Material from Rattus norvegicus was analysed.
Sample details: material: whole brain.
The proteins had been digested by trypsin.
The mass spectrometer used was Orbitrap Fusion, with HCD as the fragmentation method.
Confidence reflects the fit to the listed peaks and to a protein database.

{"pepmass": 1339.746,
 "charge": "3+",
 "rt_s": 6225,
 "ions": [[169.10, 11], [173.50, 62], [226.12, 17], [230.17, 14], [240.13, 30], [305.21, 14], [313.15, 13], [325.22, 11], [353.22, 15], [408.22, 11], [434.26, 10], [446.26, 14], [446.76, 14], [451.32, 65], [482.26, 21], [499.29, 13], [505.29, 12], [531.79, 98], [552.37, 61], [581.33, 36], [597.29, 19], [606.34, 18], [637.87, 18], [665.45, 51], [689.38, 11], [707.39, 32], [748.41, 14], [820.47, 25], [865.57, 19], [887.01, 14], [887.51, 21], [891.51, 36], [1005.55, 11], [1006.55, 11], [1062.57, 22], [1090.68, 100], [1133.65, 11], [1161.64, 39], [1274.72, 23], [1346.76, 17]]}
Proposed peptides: {"[+304.2071]-EATTLANGVLASLNLPAAIEDVSGDTVPQSILTK[+304.2071]": 0.90}
Modifications: a TMTpro tag on the N-terminus and a TMTpro tag on K34 | Monoisotopic mass: 4016.2178 Da | Matched intensity: 66% | Bonds covered: 15 of 33 | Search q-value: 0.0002 | From protein: Programmed cell death 6-interacting protein (Pdcd6ip, Q9QZA2) | Position in protein: 392-425 | Observed mass: 4016.216 Da
Annotation: 169.10 -> int. PA, 226.12 -> int. PQ, 240.13 -> int. PAA, 305.21 -> intact tag, 313.15 -> int. PQS, 353.22 -> int. LPAA, 434.26 -> b1, 451.32 -> y1, 482.26 -> int. PAAIE, 505.29 -> b2, 552.37 -> y2, 597.29 -> int. PAAIED, 606.34 -> b3, 665.45 -> y3, 689.38 -> b4-H2O, 707.39 -> b4, 820.47 -> b5, 865.57 -> y5, 891.51 -> b6, 1005.55 -> b7, 1006.55 -> b7 isotope, 1062.57 -> b8, 1090.68 -> y7, 1133.65 -> a9, 1161.64 -> b9, 1274.72 -> b10